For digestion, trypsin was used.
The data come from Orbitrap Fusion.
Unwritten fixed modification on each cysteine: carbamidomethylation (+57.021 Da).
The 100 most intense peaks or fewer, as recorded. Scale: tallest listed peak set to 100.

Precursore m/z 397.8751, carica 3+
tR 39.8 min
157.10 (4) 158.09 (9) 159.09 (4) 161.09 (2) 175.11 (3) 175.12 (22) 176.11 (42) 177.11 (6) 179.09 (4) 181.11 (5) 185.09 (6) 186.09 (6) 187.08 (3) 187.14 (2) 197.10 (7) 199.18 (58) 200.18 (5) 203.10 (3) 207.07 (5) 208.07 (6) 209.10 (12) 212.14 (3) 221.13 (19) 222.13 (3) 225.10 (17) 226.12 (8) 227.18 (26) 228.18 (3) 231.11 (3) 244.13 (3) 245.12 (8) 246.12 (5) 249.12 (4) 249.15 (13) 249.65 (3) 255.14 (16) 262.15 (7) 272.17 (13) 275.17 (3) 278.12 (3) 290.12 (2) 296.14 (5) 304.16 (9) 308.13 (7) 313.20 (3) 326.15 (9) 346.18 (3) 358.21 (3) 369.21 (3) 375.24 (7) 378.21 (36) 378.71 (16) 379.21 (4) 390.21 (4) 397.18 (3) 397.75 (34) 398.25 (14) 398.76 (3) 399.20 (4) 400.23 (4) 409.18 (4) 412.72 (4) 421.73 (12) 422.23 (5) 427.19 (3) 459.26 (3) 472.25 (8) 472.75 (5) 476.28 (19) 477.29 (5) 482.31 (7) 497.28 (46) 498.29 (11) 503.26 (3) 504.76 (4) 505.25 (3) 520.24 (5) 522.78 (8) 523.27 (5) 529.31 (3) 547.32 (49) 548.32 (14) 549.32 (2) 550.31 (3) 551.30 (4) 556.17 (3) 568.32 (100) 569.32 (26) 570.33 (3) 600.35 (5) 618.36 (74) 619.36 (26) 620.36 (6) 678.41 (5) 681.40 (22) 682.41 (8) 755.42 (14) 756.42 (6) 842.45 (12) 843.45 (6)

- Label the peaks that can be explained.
  175.12 y1 +R, 262.15 y2 +S, 375.24 y3 +L, 476.28 y4 +T, 547.32 y5 +A, 618.36 y6 +A, 755.42 y7 +H, 378.21 y7++, 842.45 y8 +S, 421.73 y8++, 472.25 y9++ +T, 522.78 y10++ +T, 249.12 b2 +FT, 158.09 y1-NH3, 245.12 y2-NH3, 358.21 y3-NH3, 529.31 y5-H2O, 600.35 y6-H2O, 369.21 y7-H2O++, 412.72 y8-H2O++, 231.11 b2-H2O, 221.13 a2, 226.12 int(AAT-H2O), 244.13 int(AAT), 278.12 int(SHA-H2O), 296.14 int(SHA), 308.13 int(TSH-H2O), 326.15 int(TSH), 397.18 int(TSHA), 427.19 int(TTSH), 222.13 a2 isotope, 378.71 y7++ isotope, 379.21 y7++ 2nd isotope, 422.23 y8++ isotope, 472.75 y9++ isotope, 477.29 y4 isotope, 548.32 y5 isotope, 549.32 y5 2nd isotope, 619.36 y6 isotope, 620.36 y6 2nd isotope, 756.42 y7 isotope, 843.45 y8 isotope

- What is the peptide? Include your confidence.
  FTTSHAATLSR (confident, 99%)

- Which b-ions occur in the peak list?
  b2.

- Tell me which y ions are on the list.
  y1, y2, y3, y4, y5, y6, y7, y8, y9 and y10.